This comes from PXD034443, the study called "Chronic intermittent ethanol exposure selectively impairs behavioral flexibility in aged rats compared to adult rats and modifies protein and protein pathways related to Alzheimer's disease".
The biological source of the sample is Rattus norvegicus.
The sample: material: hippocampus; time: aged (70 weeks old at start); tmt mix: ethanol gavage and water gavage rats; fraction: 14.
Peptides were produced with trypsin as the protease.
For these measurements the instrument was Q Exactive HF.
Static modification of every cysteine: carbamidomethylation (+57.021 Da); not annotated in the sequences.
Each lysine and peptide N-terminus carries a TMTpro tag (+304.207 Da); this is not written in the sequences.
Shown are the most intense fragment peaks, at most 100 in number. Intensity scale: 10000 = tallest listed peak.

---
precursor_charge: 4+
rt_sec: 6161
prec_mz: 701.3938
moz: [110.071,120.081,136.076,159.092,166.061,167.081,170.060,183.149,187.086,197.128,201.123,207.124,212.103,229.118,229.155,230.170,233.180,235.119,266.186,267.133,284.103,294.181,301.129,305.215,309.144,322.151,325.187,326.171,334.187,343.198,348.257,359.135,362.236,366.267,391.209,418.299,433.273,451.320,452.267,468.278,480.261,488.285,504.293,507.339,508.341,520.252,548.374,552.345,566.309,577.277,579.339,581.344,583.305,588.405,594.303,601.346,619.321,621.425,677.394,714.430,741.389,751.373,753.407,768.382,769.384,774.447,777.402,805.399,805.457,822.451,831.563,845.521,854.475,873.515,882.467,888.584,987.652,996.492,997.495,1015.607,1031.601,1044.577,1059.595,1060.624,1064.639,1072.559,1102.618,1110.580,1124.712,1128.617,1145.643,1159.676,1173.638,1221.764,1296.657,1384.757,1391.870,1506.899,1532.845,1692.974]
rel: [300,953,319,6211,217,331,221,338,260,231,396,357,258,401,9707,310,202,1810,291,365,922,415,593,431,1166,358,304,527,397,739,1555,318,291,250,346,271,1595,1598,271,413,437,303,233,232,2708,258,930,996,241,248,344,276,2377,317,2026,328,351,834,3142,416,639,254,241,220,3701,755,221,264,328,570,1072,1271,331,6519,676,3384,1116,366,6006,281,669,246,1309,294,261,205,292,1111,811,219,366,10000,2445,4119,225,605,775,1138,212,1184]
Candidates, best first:
  YDWLDIWDGIPHVGPLIGK (prob. 0.99)
Mods: only the fixed ones; Chemical formula: C122[13C]14H202N26[15N]4O33; Calculated mass: 2801.5402 Da; Intensity explained: 40%; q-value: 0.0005; Protein: Neuropilin-2 (Nrp2, O35276); Position in protein: 210-228; Protein's organism: Rattus norvegicus; Order not shown by the fragments: G9-I10, P15-L16
Interpreted peaks:
mz,ion
110.07,imm(H)
136.08,imm(Y)
159.09,imm(W)
305.22,tag ion
334.19,internal PHV
359.14,internal WDG
391.21,internal PHVG
451.32,y1
468.28,b1
508.34,y2
583.31,b2
601.35,internal PHVGPL
621.43,y3
741.39,a3
751.37,b3-H2O
769.38,b3
831.56,y5
854.48,a4
882.47,b4
888.58,y6
987.65,y7
997.50,b5
1110.58,b6
1124.71,y8
1221.76,y9
1296.66,b7
1391.87,y11
1506.90,y12
1692.97,y13